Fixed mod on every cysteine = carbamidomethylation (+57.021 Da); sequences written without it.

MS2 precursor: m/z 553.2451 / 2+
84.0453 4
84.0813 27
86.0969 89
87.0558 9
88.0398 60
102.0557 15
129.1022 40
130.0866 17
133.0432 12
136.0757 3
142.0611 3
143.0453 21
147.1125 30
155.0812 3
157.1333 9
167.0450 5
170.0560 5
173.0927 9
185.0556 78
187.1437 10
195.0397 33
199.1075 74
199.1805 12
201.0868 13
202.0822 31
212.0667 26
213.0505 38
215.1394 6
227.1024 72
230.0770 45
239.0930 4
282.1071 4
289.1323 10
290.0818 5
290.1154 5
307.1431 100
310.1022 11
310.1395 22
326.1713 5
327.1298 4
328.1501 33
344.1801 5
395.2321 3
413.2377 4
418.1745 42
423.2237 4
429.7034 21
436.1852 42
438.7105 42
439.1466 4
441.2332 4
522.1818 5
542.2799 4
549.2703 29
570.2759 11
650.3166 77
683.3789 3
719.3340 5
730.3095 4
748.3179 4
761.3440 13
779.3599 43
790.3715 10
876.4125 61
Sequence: DNPETIECK
Estimated confidence: 99%
Close rivals: none close
Mods: only the fixed ones | Calculated monoisotopic mass: 1104.4757 Da | Precursor neutral mass: 1104.476 Da | Order taken from the database: D1-N2
Explained peaks: imm(E-H2O) at 84.0453 | imm(K-NH3) at 84.0813 | imm(L/I) at 86.0969 | imm(N) at 87.0558 | a1 at 88.0398 | imm(E) at 102.0557 | y1-H2O at 129.1022 | y1-NH3 at 130.0866 | imm(C(cam)) at 133.0432 | y1 at 147.1125 | int. TI-CO at 187.1437 | int. PE-CO at 199.1075 | a2 at 202.0822 | b2-H2O at 212.0667 | b2-NH3 at 213.0505 | int. TI at 215.1394 | int. PE at 227.1024 | b2 at 230.0770 | y2-H2O at 289.1323 | int. EC at 290.0818 | y2-NH3 at 290.1154 | y2 at 307.1431 | b3-NH3 at 310.1022 | int. PET-H2O at 310.1395 | int. ETI-H2O at 326.1713 | b3 at 327.1298 | int. PET at 328.1501 | int. ETI at 344.1801 | y3-H2O at 418.1745 | y7-H2O^2 at 429.7034 | y3 at 436.1852 | y7^2 at 438.7105 | b4-NH3 at 439.1466 | int. PETI at 441.2332 | y4 at 549.2703 | int. PETIE at 570.2759 | y5 at 650.3166 | int. PETIEC at 730.3095 | y6-H2O at 761.3440 | y6 at 779.3599 | y7 at 876.4125

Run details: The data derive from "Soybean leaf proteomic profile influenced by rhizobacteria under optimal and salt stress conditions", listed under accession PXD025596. The sample was sourced from Glycine max. Sample details: material: leaf; setting: growth chamber, vermiculite; time: 28 days after planting. Cleaved with trypsin. Instrument | Q Exactive HF.